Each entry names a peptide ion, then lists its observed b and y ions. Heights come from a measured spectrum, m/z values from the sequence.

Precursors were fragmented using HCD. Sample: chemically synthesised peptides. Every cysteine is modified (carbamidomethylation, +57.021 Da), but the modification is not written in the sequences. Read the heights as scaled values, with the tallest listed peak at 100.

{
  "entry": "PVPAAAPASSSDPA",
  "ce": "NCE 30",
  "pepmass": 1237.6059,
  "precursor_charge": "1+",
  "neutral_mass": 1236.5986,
  "mz_array": [187.108, 197.128, 294.181, 365.218, 436.255, 507.293, 563.231, 675.382, 731.321, 762.414, 802.358, 849.446, 936.479, 1051.505],
  "intensity_array": [15, 4, 6, 11, 20, 54, 8, 12, 100, 8, 27, 6, 6, 48],
  "annotation": ["y2", "b2", "b3", "b4", "b5", "b6", "y6", "b8", "y8", "b9", "y9", "b10", "b11", "b12"]
}

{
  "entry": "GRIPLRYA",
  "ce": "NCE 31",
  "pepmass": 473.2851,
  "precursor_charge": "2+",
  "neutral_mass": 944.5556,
  "mz_array": [214.130, 253.118, 310.182, 327.214, 347.230, 366.724, 409.219, 424.267, 428.761, 444.774, 522.303, 537.351, 619.356, 732.440],
  "intensity_array": [27, 17, 19, 20, 45, 4, 4, 2, 4, 4, 8, 18, 100, 42],
  "annotation": ["b2", "y2", "y5(2+)", "b3", "b6(2+)", "y6(2+)", "y3", "b4", "b7(2+)", "y7(2+)", "y4", "b5", "y5", "y6"]
}

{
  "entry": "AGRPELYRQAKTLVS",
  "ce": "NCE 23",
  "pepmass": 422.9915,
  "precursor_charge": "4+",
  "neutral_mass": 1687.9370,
  "mz_array": [106.050, 129.066, 205.118, 256.135, 285.167, 312.677, 419.250, 424.239, 451.775, 457.921, 468.933, 472.259, 495.616, 511.262, 520.967, 528.639, 533.306, 536.288, 539.974, 571.807, 589.848, 624.346, 635.854, 686.378, 742.920],
  "intensity_array": [50, 1, 3, 3, 2, 2, 2, 1, 1, 4, 2, 4, 65, 7, 6, 36, 13, 4, 100, 16, 6, 1, 30, 9, 6],
  "annotation": ["y1", "b2", "y2", "b5(2+)", "b3", "b6(2+)", "y4", "b11(3+)", "y8(2+)", "b12(3+)", "y12(3+)", "b8(2+)", "b13(3+)", "b5", "y13(3+)", "b14(3+)", "y9(2+)", "b9(2+)", "y14(3+)", "b10(2+)", "y10(2+)", "b6", "b11(2+)", "b12(2+)", "b13(2+)"]
}

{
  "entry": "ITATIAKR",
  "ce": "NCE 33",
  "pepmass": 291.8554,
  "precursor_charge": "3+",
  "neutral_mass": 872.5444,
  "mz_array": [175.119, 215.139, 244.171, 294.695, 303.214, 330.214, 374.251, 487.335, 588.383, 659.420],
  "intensity_array": [64, 8, 9, 11, 16, 4, 100, 59, 87, 15],
  "annotation": ["y1", "b2", "y4(2+)", "y5(2+)", "y2", "y6(2+)", "y3", "y4", "y5", "y6"]
}